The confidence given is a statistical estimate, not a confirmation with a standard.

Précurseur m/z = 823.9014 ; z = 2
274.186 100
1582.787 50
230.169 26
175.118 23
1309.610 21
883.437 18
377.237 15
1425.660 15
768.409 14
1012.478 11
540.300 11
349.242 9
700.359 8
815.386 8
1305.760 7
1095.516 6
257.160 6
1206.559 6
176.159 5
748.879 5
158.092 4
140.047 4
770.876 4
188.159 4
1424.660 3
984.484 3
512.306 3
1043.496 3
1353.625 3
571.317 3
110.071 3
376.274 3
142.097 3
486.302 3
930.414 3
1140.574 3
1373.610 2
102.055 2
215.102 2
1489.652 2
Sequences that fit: {"(+229.16)-FYLDDEM(+15.99)VDVR": "99%"}
Calculated monoisotopic mass: 1645.7861 Da; Precursor mass error: +1.3 ppm; Backbone bonds with an ion: 7 of 10; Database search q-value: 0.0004; Taxon: Nematostella vectensis
Ions assigned:
y1	175.118
y2	274.186
b1	377.237
b2	540.300
b4	768.409
b5	883.437
b6	1012.478
b9	1373.610
y1-NH3	158.092
y2-NH3	257.160
y5-CH4SO	571.317
y6-CH4SO	700.359
y8-CH4SO	930.414
y9-CH4SO	1043.496
y10-CH4SO	1206.559
b7-CH4SO	1095.516
b9-CH4SO	1309.610
a1	349.242
a2	512.306
a6	984.484
prec-NH3 2+	815.386
internal VD	215.102
imm. E	102.055
whole tag	230.169

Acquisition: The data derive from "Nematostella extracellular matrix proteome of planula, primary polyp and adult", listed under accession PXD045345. Sample: Nematostella vectensis. Sample conditions: material: decellularized mesoglea (extracellular matrix). Protease: trypsin. These spectra were measured on Q Exactive.